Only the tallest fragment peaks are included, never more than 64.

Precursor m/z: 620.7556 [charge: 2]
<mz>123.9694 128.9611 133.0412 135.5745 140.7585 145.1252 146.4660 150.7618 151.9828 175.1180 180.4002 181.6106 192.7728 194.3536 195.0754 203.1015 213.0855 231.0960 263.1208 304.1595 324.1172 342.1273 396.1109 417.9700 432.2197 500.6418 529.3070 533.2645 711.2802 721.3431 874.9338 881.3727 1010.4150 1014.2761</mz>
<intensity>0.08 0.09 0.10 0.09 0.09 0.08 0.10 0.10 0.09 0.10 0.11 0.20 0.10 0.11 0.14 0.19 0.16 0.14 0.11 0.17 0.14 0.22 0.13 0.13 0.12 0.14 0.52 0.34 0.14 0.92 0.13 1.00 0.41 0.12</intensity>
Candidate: ETEC(+57.02)TSTQER
Estimated confidence: secure
Modifications: carbamidomethylation on C4 | Calculated monoisotopic mass: 1239.5037 Da | Error: -5.7 ppm | Cleavages seen: 7 of 9 | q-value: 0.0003 | Protein match: Neutrophilic granule protein (Ngp, O08692) | Location: 73-82 | Neutral mass: 1239.497 Da
Fragment annotation: imm C(cam) 133.0412, y1+ 175.1180, a2+ 203.1015, b2-H2O+ 213.0855, b2+ 231.0960, y2+ 304.1595, b3-H2O+ 342.1273, y3+ 432.2197, y4+ 533.2645, y6+ 721.3431, y7+ 881.3727, y8+ 1010.4150

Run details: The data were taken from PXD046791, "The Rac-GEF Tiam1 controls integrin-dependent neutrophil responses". The biological material was derived from Mus musculus. Recorded for this sample: material: neutrophils; treatment: fMLP; bait GST-Rac1-G15A; extract: GST-Rac1-G15A pull-down, high-pH reversed-phase fractions. Protease: trypsin. The measurements used Orbitrap Fusion Lumos as the mass spectrometer and HCD for fragmentation.